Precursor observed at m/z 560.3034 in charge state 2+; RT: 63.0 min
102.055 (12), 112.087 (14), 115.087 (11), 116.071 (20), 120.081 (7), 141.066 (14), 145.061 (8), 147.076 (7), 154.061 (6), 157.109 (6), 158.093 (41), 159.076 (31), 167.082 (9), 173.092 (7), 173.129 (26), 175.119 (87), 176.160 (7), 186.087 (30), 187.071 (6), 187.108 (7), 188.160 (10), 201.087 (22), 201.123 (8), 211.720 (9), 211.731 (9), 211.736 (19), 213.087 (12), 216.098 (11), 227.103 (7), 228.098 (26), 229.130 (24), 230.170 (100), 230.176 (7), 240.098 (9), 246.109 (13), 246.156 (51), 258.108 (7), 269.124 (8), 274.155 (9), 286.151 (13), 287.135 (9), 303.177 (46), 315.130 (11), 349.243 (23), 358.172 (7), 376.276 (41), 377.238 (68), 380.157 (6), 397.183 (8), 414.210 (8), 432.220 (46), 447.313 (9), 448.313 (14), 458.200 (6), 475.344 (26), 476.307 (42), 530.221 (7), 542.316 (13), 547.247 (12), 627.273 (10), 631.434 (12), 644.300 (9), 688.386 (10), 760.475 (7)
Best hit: (tmt)-FVPN(deam)EQR
Posterior probability: 0.99
Alternatives: none
Intensity explained: 49%; Species: Drosophila melanogaster; Precursor neutral mass: 1118.592 Da; Residues whose order the peaks leave open: none
Peaks accounted for:
| m/z | ion |
|---|---|
| 175.12 | y1 |
| 303.18 | y2 |
| 432.22 | y3 |
| 547.25 | y4 |
| 644.30 | y5 |
| 377.24 | b1 |
| 476.31 | b2 |
| 688.39 | b4 |
| 157.11 | y1-H2O |
| 158.09 | y1-NH3 |
| 286.15 | y2-NH3 |
| 414.21 | y3-H2O |
| 530.22 | y4-NH3 |
| 627.27 | y5-NH3 |
| 349.24 | a1 |
| 448.31 | a2 |
| 102.06 | imm. E |
| 112.09 | imm. R-NH3 |
| 120.08 | imm. F |
| 230.17 | whole tag |

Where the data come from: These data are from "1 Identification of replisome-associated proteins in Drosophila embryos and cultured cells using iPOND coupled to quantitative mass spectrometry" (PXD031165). The sample was sourced from Drosophila melanogaster. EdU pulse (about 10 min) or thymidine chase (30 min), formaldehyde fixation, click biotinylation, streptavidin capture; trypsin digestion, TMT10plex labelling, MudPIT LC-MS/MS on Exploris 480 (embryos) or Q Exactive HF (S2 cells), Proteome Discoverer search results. Recorded for this sample: material: whole embryos; time: 3-5 h after egg laying (post-MZT); extract: iPOND streptavidin pull-down of EdU-labelled nascent chromatin; multiplexed conditions: EdU pulse and thymidine chase replicates. Protease used: trypsin. Peptide fragmentation: HCD.